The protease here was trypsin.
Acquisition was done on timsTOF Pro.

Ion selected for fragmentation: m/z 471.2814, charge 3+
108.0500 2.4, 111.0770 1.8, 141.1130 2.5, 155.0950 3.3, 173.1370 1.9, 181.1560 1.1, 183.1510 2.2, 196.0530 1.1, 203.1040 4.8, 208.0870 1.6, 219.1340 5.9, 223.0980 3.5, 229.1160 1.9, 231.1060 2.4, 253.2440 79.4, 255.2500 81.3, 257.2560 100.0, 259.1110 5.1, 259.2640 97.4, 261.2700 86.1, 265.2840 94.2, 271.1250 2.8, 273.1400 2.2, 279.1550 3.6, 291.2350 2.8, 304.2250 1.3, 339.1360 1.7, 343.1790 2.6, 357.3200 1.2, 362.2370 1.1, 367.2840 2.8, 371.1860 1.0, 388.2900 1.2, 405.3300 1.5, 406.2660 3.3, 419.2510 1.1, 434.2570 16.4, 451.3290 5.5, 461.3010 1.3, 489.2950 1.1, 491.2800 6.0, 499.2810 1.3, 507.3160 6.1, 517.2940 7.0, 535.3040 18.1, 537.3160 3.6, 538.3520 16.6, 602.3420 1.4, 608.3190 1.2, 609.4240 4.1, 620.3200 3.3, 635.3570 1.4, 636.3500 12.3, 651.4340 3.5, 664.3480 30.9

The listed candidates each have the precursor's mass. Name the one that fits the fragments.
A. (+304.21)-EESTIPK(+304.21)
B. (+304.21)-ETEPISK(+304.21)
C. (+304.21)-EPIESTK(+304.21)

Candidate B, (+304.21)-ETEPISK(+304.21). In terms of matched b and y ions, the counts are 1 for A, 5 for B and 1 for C.

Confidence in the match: 95%
Fragment assignments:
406.2660,a1
434.2570,b1
517.2940,b2-H2O
535.3040,b2
538.3520,y2
636.3500,a3
651.4340,y3
664.3480,b3